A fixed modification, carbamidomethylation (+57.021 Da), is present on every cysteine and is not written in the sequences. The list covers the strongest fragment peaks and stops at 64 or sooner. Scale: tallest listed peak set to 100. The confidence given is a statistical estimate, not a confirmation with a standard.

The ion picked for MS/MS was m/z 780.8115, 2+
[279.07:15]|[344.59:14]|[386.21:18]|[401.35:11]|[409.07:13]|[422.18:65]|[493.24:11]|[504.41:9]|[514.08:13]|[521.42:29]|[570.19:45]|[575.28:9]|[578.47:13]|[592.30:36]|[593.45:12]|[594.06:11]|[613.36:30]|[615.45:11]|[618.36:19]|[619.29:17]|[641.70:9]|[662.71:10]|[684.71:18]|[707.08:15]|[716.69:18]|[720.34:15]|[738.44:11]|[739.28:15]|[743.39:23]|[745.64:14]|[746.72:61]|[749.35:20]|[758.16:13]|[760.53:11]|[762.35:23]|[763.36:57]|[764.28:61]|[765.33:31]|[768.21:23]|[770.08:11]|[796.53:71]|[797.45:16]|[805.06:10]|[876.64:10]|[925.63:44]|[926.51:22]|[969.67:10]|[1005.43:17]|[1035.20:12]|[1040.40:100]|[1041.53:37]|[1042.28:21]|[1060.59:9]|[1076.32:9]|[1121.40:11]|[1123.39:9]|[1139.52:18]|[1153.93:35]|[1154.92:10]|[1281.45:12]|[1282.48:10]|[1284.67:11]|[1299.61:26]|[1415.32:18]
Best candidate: YDEIDEGM[Oxidation]GLCDK
Match confidence: 0.99
Modifications: oxidation on M8; Explained intensity: 40%; Bond coverage: 8 of 12
Fragment matches:
[279.07:15] b2|[344.59:14] none|[386.21:18] none|[401.35:11] none|[409.07:13] none|[422.18:65] y3|[493.24:11] a4|[504.41:9] none|[514.08:13] none|[521.42:29] b4|[570.19:45] none|[575.28:9] y5-NH3|[578.47:13] none|[592.30:36] y5|[593.45:12] y5 M+1|[594.06:11] none|[613.36:30] none|[615.45:11] none|[618.36:19] b5-H2O|[619.29:17] none|[641.70:9] none|[662.71:10] none|[684.71:18] none|[707.08:15] none|[716.69:18] none|[720.34:15] none|[738.44:11] none|[739.28:15] y6|[743.39:23] none|[745.64:14] none|[746.72:61] none|[749.35:20] none|[758.16:13] none|[760.53:11] none|[762.35:23] none|[763.36:57] none|[764.28:61] none|[765.33:31] none|[768.21:23] none|[770.08:11] none|[796.53:71] y7|[797.45:16] y7 M+1|[805.06:10] none|[876.64:10] none|[925.63:44] y8|[926.51:22] y8 M+1|[969.67:10] none|[1005.43:17] none|[1035.20:12] none|[1040.40:100] y9|[1041.53:37] y9 M+1|[1042.28:21] none|[1060.59:9] none|[1076.32:9] none|[1121.40:11] b10-H2O|[1123.39:9] none|[1139.52:18] b10|[1153.93:35] none|[1154.92:10] none|[1281.45:12] b11-H2O|[1282.48:10] none|[1284.67:11] none|[1299.61:26] b11|[1415.32:18] none

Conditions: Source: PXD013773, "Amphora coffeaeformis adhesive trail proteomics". Species of origin: Amphora coffeiformis. Conditions of this sample: material: adhesive trail material. Enzyme used for proteolysis: trypsin. The fragment scans are low resolution (about ±0.5 m/z).